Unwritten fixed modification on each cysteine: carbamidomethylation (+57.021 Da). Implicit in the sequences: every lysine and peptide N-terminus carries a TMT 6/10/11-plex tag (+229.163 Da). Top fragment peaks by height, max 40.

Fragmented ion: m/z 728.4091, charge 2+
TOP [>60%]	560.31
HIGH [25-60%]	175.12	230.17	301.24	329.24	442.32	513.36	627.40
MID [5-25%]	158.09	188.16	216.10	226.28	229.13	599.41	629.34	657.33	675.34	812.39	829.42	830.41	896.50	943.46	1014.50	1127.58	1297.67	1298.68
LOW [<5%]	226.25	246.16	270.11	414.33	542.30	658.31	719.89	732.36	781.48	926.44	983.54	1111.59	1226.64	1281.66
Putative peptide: VLANPGN(+0.98)SQVAR
Reliability: 99%
Error: -0.5 ppm
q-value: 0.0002
Precursor neutral mass: 1454.804 Da
Residues whose order the peaks leave open: none
Fragment assignments: 560.31: y(5) | 230.17: whole tag | 329.24: b(1) | 627.40: b(4) | 301.24: a(1) | 442.32: b(2) | 513.36: b(3) | 175.12: y(1) | 829.42: y(8) | 1127.58: y(11) | 1014.50: y(10) | 896.50: b(7) | 675.34: y(6) | 943.46: y(9) | 599.41: a(4) | 812.39: y(8)-NH3 | 229.13: y(2)-NH3 | 216.10: internal SQ | 657.33: y(6)-H2O | 158.09: y(1)-NH3 | 270.11: internal PGN(+0.98) | 781.48: b(6) | 414.33: a(2) | 719.89: p-NH3^2 | 732.36: y(7) | 926.44: y(9)-NH3 | 1111.59: b(9) | 542.30: y(5)-H2O | 246.16: y(2) | 658.31: y(6)-NH3 | 983.54: b(8)

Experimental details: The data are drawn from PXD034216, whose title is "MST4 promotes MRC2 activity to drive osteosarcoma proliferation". Origin (species): Homo sapiens. Sample details: strain: SaOS-2; material: osteosarcoma cells; tmt mix: MST4 overexpression and empty vector control, three replicates each. Cleaved with trypsin. Acquisition: HCD on Orbitrap Fusion.